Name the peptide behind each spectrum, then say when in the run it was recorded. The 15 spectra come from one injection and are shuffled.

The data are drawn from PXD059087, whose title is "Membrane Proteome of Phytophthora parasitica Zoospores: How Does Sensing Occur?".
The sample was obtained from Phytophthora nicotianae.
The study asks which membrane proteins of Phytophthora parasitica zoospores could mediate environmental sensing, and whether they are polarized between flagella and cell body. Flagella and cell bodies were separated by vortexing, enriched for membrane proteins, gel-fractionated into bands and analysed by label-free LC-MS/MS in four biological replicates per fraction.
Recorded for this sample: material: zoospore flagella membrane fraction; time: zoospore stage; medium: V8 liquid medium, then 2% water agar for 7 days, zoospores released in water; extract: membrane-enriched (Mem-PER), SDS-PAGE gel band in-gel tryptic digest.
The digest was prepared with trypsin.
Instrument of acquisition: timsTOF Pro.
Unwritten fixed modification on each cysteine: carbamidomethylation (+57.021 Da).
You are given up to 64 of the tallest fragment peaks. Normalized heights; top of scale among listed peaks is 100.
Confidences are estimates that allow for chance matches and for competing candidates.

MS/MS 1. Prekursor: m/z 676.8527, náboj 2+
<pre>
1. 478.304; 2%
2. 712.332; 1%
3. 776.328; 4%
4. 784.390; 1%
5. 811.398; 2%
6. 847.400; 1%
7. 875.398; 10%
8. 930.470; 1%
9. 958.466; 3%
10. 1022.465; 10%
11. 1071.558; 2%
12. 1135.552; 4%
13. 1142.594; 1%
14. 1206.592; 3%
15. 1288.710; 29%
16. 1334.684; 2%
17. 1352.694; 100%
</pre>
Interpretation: (ac)-M(ox)DRDSLVFLAK
Chance of being right: 99%
Close rivals: nothing close
Peaks accounted for: y4 at 478.304, b6-CH4SO at 712.332, b6 at 776.328, b7-CH4SO at 811.398, a7 at 847.400, b7 at 875.398, b8-CH4SO at 958.466, b8 at 1022.465, b9-CH4SO at 1071.558, b9 at 1135.552, b10-CH4SO at 1142.594, b10 at 1206.592, precursor at 1352.694
Elution time: 29.9 minutes

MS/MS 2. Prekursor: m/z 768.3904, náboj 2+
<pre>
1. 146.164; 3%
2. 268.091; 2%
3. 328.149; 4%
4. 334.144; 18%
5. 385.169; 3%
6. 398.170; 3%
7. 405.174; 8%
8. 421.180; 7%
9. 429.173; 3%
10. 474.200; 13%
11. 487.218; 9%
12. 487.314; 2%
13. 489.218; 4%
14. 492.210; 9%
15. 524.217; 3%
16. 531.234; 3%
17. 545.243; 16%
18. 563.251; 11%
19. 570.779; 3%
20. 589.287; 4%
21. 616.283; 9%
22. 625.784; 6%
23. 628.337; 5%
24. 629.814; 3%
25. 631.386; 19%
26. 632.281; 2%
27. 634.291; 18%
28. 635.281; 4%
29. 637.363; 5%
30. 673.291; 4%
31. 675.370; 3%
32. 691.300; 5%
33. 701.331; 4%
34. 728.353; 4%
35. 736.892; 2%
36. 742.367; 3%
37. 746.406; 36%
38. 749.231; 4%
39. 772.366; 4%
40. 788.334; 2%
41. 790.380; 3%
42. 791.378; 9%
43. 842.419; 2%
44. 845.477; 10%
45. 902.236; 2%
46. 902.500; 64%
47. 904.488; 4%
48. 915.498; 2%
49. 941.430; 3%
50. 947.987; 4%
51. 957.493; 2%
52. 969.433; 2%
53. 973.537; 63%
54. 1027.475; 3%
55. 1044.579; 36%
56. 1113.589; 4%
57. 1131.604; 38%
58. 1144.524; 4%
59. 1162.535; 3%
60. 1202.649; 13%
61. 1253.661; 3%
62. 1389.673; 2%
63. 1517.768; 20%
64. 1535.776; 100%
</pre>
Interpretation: FDAASAAGVDGSIQVK
Chance of being right: 99%
Close rivals: nothing close
Peaks accounted for: b3 at 334.144, b4 at 405.174, b5-H2O at 474.200, b5 at 492.210, b6-H2O at 545.243, b6 at 563.251, b7-H2O at 616.283, y14-H2O 2+ at 628.337, y6 at 631.386, b7 at 634.291, b8-H2O at 673.291, b8 at 691.300, y7 at 746.406, b9-H2O at 772.366, b9 at 790.380, y8 at 845.477, y9 at 902.500, y10 at 973.537, y11 at 1044.579, y12-H2O at 1113.589, y12 at 1131.604, b13-H2O at 1144.524, b13 at 1162.535, y13 at 1202.649, b15 at 1389.673, precursor at 1535.776
Elution time: 25.5 minutes

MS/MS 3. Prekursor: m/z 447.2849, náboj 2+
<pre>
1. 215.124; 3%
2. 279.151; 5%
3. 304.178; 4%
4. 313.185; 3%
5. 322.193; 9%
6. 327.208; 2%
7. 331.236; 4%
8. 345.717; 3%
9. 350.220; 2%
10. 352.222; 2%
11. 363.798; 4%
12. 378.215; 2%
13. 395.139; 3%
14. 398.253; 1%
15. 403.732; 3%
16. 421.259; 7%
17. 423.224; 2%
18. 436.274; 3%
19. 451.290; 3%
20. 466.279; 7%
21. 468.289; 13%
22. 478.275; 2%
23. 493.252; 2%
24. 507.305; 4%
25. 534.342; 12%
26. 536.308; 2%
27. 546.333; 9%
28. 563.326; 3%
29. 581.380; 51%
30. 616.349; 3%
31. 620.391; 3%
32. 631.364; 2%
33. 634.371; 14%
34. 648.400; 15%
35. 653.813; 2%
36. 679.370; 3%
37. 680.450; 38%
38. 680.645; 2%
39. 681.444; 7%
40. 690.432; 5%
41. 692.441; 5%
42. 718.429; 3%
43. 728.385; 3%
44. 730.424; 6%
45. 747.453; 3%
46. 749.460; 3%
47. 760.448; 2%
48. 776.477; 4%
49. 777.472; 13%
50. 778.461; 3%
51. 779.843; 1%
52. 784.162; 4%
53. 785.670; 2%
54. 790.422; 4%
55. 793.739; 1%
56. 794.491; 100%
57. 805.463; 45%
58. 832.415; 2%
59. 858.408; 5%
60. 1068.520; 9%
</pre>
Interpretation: VNVLHALK
Chance of being right: 99%
Close rivals: nothing close
Peaks accounted for: b3 at 313.185, y3 at 331.236, internal-VLH at 350.220, internal-VLHA at 421.259, y4 at 468.289, b5 at 563.326, y5 at 581.380, b6-H2O at 616.349, b6 at 634.371, y6 at 680.450, b7-NH3 at 730.424, b7 at 747.453, y7-NH3 at 777.472, y7 at 794.491
Elution time: 14.0 minutes

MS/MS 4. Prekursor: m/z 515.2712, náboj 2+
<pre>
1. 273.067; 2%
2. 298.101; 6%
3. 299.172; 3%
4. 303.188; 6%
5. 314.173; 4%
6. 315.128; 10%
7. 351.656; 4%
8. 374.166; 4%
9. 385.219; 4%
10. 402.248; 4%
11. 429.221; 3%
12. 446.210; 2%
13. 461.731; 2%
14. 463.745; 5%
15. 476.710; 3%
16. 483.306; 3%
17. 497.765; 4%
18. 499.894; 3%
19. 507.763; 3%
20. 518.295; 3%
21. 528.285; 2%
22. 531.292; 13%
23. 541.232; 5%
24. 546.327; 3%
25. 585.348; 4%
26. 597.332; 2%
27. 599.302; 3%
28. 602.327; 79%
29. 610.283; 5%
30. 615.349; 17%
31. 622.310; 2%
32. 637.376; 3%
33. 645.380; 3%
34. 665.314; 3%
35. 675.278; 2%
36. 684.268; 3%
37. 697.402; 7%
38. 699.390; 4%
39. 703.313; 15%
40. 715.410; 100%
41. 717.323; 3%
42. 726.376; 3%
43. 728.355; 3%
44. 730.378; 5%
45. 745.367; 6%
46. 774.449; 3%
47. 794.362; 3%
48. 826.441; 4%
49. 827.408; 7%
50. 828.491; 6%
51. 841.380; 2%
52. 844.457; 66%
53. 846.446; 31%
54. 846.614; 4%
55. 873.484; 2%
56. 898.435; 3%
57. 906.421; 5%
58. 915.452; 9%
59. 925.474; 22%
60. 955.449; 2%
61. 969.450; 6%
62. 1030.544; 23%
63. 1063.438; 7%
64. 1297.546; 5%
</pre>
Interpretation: NAELAEVQR
Chance of being right: 99%
Close rivals: nothing close
Peaks accounted for: b3-NH3 at 298.101, internal-AEL at 314.173, b3 at 315.128, y3-NH3 at 385.219, y3 at 402.248, y4 at 531.292, y5 at 602.327, b6-H2O at 610.283, y6-H2O at 697.402, y6 at 715.410, y7-H2O at 826.441, y7 at 844.457
Elution time: 10.9 minutes

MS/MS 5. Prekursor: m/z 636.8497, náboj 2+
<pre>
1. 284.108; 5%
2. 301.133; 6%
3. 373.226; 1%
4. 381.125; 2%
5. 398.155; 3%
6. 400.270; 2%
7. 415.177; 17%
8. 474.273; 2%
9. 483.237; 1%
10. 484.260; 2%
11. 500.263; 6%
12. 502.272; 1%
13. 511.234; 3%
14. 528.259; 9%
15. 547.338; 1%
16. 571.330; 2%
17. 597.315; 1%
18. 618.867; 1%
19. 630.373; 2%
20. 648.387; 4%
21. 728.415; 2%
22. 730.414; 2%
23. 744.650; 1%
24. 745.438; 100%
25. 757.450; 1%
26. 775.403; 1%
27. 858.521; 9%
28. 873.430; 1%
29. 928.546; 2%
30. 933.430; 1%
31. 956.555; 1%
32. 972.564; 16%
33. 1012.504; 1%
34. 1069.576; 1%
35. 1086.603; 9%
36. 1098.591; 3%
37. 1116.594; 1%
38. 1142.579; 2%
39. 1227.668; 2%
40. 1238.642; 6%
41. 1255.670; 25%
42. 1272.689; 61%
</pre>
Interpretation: WNNIPTFKPR
Chance of being right: 99%
Close rivals: nothing close
Peaks accounted for: b2-NH3 at 284.108, b2 at 301.133, y6 2+ at 373.226, b3-NH3 at 398.155, y3 at 400.270, b3 at 415.177, internal-PTFK at 474.273, a4 at 500.263, b4-NH3 at 511.234, b4 at 528.259, y4 at 547.338, internal-PTFKP at 571.330, y5-H2O at 630.373, y5 at 648.387, y6-NH3 at 728.415, y6 at 745.438, y7 at 858.521, b7 at 873.430, y8 at 972.564, y9-NH3 at 1069.576, y9 at 1086.603, b9 at 1098.591, precursor at 1272.689
Elution time: 20.5 minutes

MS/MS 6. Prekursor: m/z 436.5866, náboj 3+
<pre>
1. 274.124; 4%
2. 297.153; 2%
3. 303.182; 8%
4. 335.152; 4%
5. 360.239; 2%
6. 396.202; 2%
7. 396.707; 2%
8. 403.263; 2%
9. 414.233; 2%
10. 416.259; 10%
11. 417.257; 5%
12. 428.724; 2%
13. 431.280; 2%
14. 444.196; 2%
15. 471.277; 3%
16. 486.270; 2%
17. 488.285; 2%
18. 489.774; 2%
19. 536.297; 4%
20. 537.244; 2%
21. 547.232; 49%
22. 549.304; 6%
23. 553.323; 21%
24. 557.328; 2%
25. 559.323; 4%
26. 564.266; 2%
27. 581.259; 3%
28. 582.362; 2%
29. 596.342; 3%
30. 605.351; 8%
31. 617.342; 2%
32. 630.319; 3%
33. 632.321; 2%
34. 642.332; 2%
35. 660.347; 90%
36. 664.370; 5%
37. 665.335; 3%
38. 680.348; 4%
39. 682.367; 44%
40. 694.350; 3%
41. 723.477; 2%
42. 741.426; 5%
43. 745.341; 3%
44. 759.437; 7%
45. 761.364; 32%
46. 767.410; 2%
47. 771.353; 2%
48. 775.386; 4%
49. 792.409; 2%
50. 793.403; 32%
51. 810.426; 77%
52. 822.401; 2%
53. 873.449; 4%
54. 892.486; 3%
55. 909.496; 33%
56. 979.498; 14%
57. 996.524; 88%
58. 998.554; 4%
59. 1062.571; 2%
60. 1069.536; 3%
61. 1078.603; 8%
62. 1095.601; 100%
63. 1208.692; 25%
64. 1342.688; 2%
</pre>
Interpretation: VLVSVQEHIQR
Chance of being right: 99%
Close rivals: nothing close
Peaks accounted for: y2 at 303.182, y6-H2O 2+ at 396.707, y3 at 416.259, y4-NH3 at 536.297, y4 at 553.323, y10-NH3 2+ at 596.342, y5-NH3 at 665.335, y5 at 682.367, y6-H2O at 792.409, y6-NH3 at 793.403, y6 at 810.426, b8 at 892.486, y7 at 909.496, y8-NH3 at 979.498, y8 at 996.524, y9 at 1095.601, y10 at 1208.692
Elution time: 14.9 minutes

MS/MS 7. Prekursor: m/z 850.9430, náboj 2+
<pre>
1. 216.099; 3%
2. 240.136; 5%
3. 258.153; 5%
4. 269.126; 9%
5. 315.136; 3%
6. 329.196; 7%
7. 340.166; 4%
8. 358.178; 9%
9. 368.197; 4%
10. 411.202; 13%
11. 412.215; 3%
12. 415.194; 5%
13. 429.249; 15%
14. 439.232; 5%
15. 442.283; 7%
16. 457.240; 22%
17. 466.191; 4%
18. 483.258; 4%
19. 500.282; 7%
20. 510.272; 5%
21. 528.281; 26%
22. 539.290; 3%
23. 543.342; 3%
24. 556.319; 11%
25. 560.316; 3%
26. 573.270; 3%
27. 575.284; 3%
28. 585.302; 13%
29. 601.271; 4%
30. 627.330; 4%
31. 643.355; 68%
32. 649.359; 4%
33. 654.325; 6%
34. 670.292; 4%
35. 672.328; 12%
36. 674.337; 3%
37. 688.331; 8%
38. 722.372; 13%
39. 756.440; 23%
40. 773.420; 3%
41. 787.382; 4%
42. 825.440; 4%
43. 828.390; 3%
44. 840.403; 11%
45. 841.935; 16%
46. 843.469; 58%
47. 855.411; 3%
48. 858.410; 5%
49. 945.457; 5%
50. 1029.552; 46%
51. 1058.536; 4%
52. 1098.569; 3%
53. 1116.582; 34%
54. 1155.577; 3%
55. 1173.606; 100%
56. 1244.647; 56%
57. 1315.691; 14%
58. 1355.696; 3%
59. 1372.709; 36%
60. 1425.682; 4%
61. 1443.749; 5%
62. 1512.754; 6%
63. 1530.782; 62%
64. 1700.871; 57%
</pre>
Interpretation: AVSAGAAGSWSISNLGPR
Chance of being right: 99%
Close rivals: nothing close
Peaks accounted for: internal-SAG at 216.099, b3-H2O at 240.136, y3 at 329.196, b5-H2O at 368.197, a6 at 429.249, b6-H2O at 439.232, y4 at 442.283, b6 at 457.240, a7 at 500.282, b7-H2O at 510.272, b7 at 528.281, y5-NH3 at 539.290, y5 at 556.319, b8 at 585.302, y6 at 643.355, b9-H2O at 654.325, b9 at 672.328, y15 2+ at 722.372, y7 at 756.440, b10-H2O at 840.403, precursor-H2O 2+ at 841.935, y8 at 843.469, b10 at 858.410, b11 at 945.457, y9 at 1029.552, b12 at 1058.536, y10-H2O at 1098.569, y10 at 1116.582, y11-H2O at 1155.577, y11 at 1173.606, y12 at 1244.647, y13 at 1315.691, y14-NH3 at 1355.696, b15 at 1372.709, y15 at 1443.749, y16-H2O at 1512.754, y16 at 1530.782, precursor at 1700.871
Elution time: 29.8 minutes

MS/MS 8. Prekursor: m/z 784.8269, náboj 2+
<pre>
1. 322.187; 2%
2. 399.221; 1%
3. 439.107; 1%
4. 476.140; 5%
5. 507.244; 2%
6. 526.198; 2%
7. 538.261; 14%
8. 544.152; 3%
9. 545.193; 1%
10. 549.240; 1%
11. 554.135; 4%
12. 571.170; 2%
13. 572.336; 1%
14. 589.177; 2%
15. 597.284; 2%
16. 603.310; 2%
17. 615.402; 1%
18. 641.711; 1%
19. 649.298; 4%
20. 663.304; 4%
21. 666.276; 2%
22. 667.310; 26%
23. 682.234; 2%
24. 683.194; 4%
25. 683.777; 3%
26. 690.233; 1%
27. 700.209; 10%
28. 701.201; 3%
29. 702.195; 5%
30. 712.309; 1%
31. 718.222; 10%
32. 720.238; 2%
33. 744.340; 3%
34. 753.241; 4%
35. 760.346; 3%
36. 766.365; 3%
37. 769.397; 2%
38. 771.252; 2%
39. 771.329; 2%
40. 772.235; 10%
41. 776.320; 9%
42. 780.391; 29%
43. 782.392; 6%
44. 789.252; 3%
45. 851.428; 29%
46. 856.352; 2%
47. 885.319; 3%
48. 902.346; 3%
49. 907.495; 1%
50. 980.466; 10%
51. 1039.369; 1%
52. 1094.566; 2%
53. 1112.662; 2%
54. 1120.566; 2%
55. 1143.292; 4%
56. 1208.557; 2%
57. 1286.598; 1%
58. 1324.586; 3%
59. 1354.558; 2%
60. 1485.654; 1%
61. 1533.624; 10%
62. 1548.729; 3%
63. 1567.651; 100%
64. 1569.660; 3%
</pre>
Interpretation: EDDDNEALETDFR
Chance of being right: 99%
Close rivals: nothing close
Peaks accounted for: y2 at 322.187, y4 at 538.261, b5-H2O at 571.170, b5 at 589.177, y5-H2O at 649.298, y5 at 667.310, b6-H2O at 700.209, b6-NH3 at 701.201, b6 at 718.222, b7-H2O at 771.252, b7-NH3 at 772.235, precursor-NH3 2+ at 776.320, y6 at 780.391, b7 at 789.252, y7 at 851.428, b8-NH3 at 885.319, b8 at 902.346, y8 at 980.466, y11 at 1324.586
Elution time: 23.0 minutes

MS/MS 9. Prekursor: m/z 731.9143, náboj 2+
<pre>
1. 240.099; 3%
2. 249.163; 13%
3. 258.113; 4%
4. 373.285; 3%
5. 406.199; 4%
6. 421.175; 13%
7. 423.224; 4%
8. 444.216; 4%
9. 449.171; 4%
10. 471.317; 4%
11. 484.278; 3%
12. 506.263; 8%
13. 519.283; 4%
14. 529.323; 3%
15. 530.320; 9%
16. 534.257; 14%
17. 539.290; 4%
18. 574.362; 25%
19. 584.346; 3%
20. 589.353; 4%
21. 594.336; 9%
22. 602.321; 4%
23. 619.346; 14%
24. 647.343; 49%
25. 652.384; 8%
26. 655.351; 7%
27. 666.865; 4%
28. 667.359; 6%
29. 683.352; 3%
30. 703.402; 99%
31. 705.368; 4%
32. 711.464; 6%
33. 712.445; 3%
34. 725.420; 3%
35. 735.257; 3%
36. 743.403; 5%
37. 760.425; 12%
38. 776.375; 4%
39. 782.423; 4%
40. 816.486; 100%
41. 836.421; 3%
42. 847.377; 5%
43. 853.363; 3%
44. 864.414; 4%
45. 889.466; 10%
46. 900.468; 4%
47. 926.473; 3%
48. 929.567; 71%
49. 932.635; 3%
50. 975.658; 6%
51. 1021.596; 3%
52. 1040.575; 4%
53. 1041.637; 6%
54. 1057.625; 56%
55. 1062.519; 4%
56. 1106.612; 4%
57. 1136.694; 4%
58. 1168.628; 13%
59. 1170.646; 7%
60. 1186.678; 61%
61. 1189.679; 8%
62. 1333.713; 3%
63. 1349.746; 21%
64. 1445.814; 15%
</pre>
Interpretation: LYEQLLESNLIK
Chance of being right: 99%
Close rivals: nothing close
Peaks accounted for: a2 at 249.163, y3 at 373.285, b3 at 406.199, internal-YEQ at 421.175, internal-EQLL at 484.278, a4 at 506.263, y9 2+ at 529.323, b4 at 534.257, y5 at 574.362, a5 at 619.346, b5 at 647.343, y11-NH3 2+ at 666.865, y6 at 703.402, b6-NH3 at 743.403, b6 at 760.425, y7 at 816.486, b7 at 889.466, y8 at 929.567, y9 at 1057.625, y10 at 1186.678, y11 at 1349.746
Elution time: 33.8 minutes

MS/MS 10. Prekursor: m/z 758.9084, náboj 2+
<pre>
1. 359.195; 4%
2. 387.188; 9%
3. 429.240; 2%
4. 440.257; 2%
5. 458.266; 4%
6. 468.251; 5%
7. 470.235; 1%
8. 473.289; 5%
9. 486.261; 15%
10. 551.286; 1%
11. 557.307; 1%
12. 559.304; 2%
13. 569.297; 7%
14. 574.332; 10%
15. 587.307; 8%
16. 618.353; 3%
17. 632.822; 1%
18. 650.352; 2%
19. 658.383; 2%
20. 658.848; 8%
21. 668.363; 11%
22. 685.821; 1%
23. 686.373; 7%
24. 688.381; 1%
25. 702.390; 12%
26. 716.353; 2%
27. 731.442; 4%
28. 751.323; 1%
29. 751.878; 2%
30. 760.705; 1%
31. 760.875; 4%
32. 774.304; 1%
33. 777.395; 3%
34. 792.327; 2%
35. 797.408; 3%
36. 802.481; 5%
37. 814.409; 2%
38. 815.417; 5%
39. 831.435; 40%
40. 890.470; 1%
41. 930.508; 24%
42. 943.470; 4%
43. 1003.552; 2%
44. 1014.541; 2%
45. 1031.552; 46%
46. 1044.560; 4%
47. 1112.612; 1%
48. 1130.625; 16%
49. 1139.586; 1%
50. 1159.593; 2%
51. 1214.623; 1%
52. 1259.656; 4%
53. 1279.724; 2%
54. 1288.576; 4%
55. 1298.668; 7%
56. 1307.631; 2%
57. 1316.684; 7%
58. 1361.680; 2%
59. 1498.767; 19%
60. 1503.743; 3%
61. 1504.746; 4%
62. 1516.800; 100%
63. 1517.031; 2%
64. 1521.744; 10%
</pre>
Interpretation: SLGEVTVEQTLGGAR
Chance of being right: 99%
Close rivals: nothing close
Peaks accounted for: a4 at 359.195, b4 at 387.188, a5 at 458.266, b5-H2O at 468.251, y5 at 473.289, b5 at 486.261, y6-NH3 at 557.307, b6-H2O at 569.297, y6 at 574.332, b6 at 587.307, a7 at 658.383, y13 2+ at 658.848, b7-H2O at 668.363, b7 at 686.373, y7 at 702.390, b8-H2O at 797.408, y8-NH3 at 814.409, b8 at 815.417, y8 at 831.435, y9 at 930.508, b9 at 943.470, y10-NH3 at 1014.541, y10 at 1031.552, y11-H2O at 1112.612, y11 at 1130.625, b11-H2O at 1139.586, b12 at 1214.623, y12 at 1259.656, y13-H2O at 1298.668, y13 at 1316.684, precursor at 1516.800
Elution time: 27.1 minutes

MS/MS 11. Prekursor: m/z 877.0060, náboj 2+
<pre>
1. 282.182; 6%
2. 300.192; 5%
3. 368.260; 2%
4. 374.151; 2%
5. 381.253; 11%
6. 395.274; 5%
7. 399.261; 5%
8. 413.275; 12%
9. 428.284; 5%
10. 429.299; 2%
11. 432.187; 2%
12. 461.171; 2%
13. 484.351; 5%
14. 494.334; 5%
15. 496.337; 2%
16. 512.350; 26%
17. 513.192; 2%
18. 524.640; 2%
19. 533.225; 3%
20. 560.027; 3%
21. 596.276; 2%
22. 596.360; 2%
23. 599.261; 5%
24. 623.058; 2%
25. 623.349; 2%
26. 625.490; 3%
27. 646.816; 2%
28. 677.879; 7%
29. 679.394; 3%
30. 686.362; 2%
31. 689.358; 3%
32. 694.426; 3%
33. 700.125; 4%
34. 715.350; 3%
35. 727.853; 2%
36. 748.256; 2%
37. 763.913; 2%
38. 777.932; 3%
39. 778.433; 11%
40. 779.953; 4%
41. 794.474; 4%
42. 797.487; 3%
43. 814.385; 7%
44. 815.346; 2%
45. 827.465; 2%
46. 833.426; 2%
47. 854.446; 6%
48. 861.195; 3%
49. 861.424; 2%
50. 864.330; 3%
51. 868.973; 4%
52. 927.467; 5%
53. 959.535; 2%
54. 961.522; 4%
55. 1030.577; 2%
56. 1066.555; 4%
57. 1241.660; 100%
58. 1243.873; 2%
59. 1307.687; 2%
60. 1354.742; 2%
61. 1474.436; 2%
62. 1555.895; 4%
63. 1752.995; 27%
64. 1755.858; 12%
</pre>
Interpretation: VVTVLPNAGDIM(ox)VPLAK
Chance of being right: 99%
Close rivals: nothing close
Peaks accounted for: b3-H2O at 282.182, b3 at 300.192, b4-H2O at 381.253, b4 at 399.261, internal-VTVL at 413.275, y4 at 428.284, a5 at 484.351, b5-H2O at 494.334, b5 at 512.350, y13 2+ at 677.879, y15 2+ at 777.932, b8 at 794.474, y16 2+ at 827.465, y9 at 959.535, y10 at 1030.577, y12 at 1241.660, b13-H2O at 1307.687, y13 at 1354.742, precursor at 1752.995
Elution time: 34.5 minutes

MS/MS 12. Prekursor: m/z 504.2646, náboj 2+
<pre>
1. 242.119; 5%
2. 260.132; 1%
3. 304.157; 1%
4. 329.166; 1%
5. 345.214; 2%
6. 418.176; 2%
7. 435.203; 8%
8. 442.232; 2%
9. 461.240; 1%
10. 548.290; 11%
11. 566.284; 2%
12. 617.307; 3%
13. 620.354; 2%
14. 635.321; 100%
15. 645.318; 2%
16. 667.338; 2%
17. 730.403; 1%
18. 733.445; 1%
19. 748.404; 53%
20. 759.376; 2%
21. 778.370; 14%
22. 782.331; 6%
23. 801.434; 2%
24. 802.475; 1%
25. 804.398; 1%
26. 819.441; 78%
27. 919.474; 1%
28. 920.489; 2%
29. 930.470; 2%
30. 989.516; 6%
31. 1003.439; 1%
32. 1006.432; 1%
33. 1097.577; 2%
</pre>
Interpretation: STAISLMER
Chance of being right: 99%
Close rivals: nothing close
Peaks accounted for: y3-NH3 at 418.176, y3 at 435.203, b5-H2O at 442.232, y4 at 548.290, y5-H2O at 617.307, y5 at 635.321, y6 at 748.404, y7-H2O at 801.434, y7 at 819.441, y8 at 920.489
Elution time: 20.0 minutes

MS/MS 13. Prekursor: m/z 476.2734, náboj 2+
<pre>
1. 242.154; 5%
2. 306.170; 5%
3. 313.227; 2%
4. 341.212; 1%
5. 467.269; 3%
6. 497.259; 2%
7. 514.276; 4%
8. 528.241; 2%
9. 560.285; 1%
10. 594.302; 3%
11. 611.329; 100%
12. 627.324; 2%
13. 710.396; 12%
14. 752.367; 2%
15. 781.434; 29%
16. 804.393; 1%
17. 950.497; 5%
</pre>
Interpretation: GLAVPQNPR
Chance of being right: 99%
Close rivals: nothing close
Peaks accounted for: b3 at 242.154, y5 2+ at 306.170, precursor-H2O 2+ at 467.269, y4 at 514.276, y5-NH3 at 594.302, y5 at 611.329, y6 at 710.396, y7 at 781.434
Elution time: 12.5 minutes

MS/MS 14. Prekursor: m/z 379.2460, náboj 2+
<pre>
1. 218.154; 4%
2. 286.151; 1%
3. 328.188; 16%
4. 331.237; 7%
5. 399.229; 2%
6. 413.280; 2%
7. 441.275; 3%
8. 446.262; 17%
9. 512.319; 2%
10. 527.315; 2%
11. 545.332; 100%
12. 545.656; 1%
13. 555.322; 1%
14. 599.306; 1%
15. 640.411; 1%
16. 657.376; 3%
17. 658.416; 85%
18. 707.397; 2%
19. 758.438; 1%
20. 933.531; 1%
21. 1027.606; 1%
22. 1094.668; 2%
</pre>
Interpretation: VLVDIAK
Chance of being right: 99%
Close rivals: nothing close
Peaks accounted for: y2 at 218.154, internal-LVD at 328.188, y3 at 331.237, internal-VDIA at 399.229, internal-LVDI at 441.275, y4 at 446.262, y5-H2O at 527.315, y5 at 545.332, y6-H2O at 640.411, y6 at 658.416
Elution time: 18.1 minutes

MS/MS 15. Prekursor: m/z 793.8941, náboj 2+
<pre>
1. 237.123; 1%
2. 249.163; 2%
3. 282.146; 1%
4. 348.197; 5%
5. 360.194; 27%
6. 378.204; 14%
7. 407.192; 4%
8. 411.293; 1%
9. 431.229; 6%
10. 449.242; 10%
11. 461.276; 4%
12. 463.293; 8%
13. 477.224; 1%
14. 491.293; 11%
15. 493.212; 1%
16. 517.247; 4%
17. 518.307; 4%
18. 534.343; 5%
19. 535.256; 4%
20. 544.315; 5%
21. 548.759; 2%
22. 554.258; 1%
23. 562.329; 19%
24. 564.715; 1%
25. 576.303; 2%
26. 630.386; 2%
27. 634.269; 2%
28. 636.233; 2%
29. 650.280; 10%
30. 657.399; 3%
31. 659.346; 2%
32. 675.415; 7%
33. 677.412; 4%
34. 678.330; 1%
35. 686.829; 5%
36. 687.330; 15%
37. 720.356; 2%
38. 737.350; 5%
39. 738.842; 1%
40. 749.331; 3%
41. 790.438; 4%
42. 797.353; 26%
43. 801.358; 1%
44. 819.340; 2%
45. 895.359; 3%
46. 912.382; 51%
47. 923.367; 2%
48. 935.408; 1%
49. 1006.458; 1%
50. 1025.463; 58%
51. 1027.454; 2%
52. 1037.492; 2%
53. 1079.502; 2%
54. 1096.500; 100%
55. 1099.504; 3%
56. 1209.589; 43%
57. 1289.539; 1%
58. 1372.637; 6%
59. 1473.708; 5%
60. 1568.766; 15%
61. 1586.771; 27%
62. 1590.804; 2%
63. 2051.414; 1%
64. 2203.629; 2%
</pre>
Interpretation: LTYIALDFDQEMK
Chance of being right: 99%
Close rivals: nothing close
Peaks accounted for: b3-H2O at 360.194, b3 at 378.204, y3 at 407.192, internal-TYIA at 449.242, internal-YIAL at 461.276, a4 at 463.293, b4 at 491.293, y4-H2O at 517.247, y4 at 535.256, b5-H2O at 544.315, y9 2+ at 548.759, b5 at 562.329, y5 at 650.280, b6-H2O at 657.399, b6 at 675.415, y11 2+ at 686.829, y12 2+ at 737.350, b7 at 790.438, y6 at 797.353, y7-NH3 at 895.359, y7 at 912.382, y8 at 1025.463, y9 at 1096.500, y10 at 1209.589, y11 at 1372.637, y12 at 1473.708
Elution time: 34.9 minutes